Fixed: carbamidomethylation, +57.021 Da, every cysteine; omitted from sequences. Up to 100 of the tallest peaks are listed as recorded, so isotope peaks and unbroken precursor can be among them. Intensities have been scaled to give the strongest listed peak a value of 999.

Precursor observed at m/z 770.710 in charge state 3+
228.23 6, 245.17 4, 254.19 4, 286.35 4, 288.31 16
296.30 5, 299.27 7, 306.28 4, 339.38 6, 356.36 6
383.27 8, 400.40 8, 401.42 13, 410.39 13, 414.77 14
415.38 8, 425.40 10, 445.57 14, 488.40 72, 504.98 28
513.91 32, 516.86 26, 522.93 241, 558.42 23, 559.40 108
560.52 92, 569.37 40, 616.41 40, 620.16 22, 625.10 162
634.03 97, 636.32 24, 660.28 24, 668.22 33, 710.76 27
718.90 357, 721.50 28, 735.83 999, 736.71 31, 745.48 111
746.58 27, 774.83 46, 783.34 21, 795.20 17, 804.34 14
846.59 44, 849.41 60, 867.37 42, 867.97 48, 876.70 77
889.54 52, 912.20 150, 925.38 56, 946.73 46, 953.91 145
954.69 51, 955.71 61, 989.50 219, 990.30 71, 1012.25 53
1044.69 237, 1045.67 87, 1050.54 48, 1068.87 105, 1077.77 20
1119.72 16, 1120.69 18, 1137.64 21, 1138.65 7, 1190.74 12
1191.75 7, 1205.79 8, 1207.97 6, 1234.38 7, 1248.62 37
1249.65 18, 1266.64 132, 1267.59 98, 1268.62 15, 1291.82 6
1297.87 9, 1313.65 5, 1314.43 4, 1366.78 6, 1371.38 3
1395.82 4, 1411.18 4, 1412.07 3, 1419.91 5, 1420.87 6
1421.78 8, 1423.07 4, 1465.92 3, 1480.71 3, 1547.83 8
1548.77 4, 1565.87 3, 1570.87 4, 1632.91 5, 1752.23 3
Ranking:
1) [Delta:H(2)C(2)]-VFHYFESNSEPTTWASIIR 0.75
Ions assigned:
m/z 488.40: y4
m/z 513.91: y9-H2O 2+
m/z 522.93: y9 2+
m/z 559.40: y5
m/z 569.37: b9 2+
m/z 625.10: b10-H2O 2+
m/z 634.03: b10 2+
m/z 745.48: y6
m/z 746.58: y6 isotope
m/z 783.34: b13 2+
m/z 846.59: y7
m/z 849.41: b6
m/z 867.37: b14-H2O 2+
m/z 876.70: b14 2+
m/z 912.20: b15 2+
m/z 955.71: b16 2+
m/z 1012.25: b17 2+
m/z 1044.69: y9
m/z 1045.67: y9 isotope
m/z 1050.54: b8
m/z 1068.87: b18 2+
m/z 1137.64: b9
m/z 1138.65: b9 isotope
m/z 1248.62: b10-H2O
m/z 1249.65: b10-H2O isotope
m/z 1266.64: b10
m/z 1267.59: b10 isotope

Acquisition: The material is from Homo sapiens. Recorded for this sample: strain: MDA-MB-231; material: cells; extract: avidin pulldown of biotinylated proteins. The sample was digested using trypsin. Run on LTQ Orbitrap Velos. MS2 resolution: low (0.5 m/z tolerance).